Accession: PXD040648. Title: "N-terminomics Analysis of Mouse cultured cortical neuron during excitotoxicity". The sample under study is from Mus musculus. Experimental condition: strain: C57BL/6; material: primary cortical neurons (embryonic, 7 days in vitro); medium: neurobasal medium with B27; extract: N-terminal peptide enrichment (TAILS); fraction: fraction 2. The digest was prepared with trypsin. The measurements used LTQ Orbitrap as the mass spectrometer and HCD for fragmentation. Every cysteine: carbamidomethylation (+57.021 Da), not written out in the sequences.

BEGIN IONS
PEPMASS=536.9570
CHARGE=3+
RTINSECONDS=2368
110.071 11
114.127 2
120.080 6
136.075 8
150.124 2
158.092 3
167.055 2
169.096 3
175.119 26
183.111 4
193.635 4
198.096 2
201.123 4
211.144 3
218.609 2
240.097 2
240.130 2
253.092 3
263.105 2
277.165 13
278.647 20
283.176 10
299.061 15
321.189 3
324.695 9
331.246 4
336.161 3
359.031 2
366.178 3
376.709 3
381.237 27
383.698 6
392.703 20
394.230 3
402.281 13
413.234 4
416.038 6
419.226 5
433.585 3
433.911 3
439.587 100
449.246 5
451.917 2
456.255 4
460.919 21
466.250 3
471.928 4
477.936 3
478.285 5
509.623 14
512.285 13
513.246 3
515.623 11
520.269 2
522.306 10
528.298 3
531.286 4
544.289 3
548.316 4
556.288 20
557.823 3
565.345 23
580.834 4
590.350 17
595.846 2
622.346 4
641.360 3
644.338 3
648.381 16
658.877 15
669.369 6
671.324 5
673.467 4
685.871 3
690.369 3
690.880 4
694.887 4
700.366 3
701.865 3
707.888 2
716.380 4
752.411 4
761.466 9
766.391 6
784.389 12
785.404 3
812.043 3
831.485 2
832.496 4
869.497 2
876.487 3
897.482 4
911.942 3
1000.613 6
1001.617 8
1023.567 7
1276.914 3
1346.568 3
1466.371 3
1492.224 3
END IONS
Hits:
1) LDHK[Dimethyl]FDLM[Oxidation]YAK[Dimethyl]R, 0.90
Modifications: dimethylation on K4, oxidation on M8 and dimethylation on K11
Elemental formula: C74H117N19O19S
Monoisotopic mass: 1607.8494 Da
Share of listed intensity explained: 51%
Backbone bonds with an ion: 10 of 11
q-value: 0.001
Order taken from the database: L1-D2
Assigned peaks:
175.119  y1
331.246  y2
402.281  y3
565.345  y4
283.176  y4^2
413.234  y6^2
544.289  y8^2
622.346  y9^2
690.880  y10^2
460.919  y10^3
366.178  b3
522.306  b4
669.369  b5
784.389  b6
392.703  b6^2
897.482  b7
449.246  b7^2
158.092  y1-17
548.316  y4-17
648.381  y5-64
761.466  y6-64
381.237  y6-64^2
876.487  y7-64
1023.567  y8-64
512.285  y8-64^2
590.350  y9-64^2
658.877  y10-64^2
766.391  b6-18
383.698  b6-18^2
201.123  a2
515.623  parent-64^3
531.286  parent-17^3
419.226  int. K[Dimethyl]FD
556.288  int. DHK[Dimethyl]F
110.071  immonium H
120.080  immonium F
136.075  immonium Y